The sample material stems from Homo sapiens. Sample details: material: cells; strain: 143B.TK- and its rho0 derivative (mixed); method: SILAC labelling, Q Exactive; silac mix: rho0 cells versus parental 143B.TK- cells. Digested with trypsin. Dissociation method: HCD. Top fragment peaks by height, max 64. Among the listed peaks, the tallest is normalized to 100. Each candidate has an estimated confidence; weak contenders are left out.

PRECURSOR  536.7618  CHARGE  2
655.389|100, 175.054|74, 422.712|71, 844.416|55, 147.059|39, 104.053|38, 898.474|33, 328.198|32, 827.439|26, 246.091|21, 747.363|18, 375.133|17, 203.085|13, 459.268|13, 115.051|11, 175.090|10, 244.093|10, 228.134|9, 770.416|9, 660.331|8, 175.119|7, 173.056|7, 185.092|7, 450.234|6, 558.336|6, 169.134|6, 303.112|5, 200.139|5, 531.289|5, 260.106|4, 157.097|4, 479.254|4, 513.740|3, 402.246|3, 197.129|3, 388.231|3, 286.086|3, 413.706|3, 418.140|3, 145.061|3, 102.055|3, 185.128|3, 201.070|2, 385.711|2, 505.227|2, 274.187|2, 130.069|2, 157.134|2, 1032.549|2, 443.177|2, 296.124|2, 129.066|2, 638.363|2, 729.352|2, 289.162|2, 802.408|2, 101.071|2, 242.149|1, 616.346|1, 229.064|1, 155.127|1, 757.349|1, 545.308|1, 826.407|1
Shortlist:
1. (+43.01)-MAGDPVANVR - 0.99
Calculated monoisotopic mass: 1071.5131 Da
Matched intensity: 60%
Bonds covered: 9 of 9
Organism: Homo sapiens
Observed mass: 1071.509 Da
Order not fixed by the main ion series: none
Fragment assignments:
655.389|100 y6, 175.054|74 b1, 422.712|71 ?, 844.416|55 ?, 147.059|39 a1, 104.053|38 immonium M, 898.474|33 y9, 328.198|32 y6^2, 827.439|26 y8, 246.091|21 b2, 747.363|18 ?, 375.133|17 ?, 203.085|13 ?, 459.268|13 y4, 115.051|11 ?, 175.090|10 ?, 244.093|10 internal-AGD, 228.134|9 ?, 770.416|9 y7, 660.331|8 ?, 175.119|7 y1, 173.056|7 internal-GD, 185.092|7 ?, 450.234|6 ?, 558.336|6 y5, 169.134|6 internal-PV-CO, 303.112|5 b3, 200.139|5 ?, 531.289|5 ?, 260.106|4 ?, 157.097|4 ?, 479.254|4 ?, 513.740|3 ?, 402.246|3 ?, 197.129|3 internal-PV, 388.231|3 y3, 286.086|3 ?, 413.706|3 ?, 418.140|3 b4, 145.061|3 internal-GD-CO, 102.055|3 ?, 185.128|3 ?, 201.070|2 ?, 385.711|2 y7^2, 505.227|2 ?, 274.187|2 y2, 130.069|2 ?, 157.134|2 ?, 1032.549|2 ?, 443.177|2 ?, 296.124|2 ?, 129.066|2 internal-AG, 638.363|2 y6-NH3, 729.352|2 ?, 289.162|2 ?, 802.408|2 ?, 101.071|2 internal-AG-CO, 242.149|1 ?, 616.346|1 ?, 229.064|1 ?, 155.127|1 ?, 757.349|1 ?, 545.308|1 ?, 826.407|1 ?